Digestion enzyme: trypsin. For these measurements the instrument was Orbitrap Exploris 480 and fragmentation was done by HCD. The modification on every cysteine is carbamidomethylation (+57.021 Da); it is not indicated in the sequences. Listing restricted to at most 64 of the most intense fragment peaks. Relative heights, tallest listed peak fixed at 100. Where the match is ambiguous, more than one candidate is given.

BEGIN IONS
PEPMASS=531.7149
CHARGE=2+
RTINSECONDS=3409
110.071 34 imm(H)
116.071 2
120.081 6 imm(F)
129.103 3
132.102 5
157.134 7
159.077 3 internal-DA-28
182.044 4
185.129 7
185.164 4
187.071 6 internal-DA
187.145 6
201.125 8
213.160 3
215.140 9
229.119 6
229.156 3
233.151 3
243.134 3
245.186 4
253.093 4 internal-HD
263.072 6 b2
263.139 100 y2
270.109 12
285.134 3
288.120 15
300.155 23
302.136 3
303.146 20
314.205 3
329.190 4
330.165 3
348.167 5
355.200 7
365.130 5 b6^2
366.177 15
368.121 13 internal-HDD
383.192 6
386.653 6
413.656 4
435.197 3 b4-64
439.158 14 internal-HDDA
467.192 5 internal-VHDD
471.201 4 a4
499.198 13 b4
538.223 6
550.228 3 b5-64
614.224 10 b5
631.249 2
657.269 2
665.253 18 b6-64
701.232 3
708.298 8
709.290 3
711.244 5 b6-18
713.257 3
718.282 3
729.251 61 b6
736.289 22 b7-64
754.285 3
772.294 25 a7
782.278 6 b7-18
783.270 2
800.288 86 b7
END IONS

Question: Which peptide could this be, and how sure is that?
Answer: DM[Oxidation]VHDDAPF
Reliability: 0.98

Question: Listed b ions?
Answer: b2, b4, b5, b6 and b7.

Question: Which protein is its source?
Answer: Vitellogenin 6 precursor (vtg6, A0A8M1NG90), residues 334 to 342 (not unique: other genes encoding it, 3).

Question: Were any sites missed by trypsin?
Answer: There are none.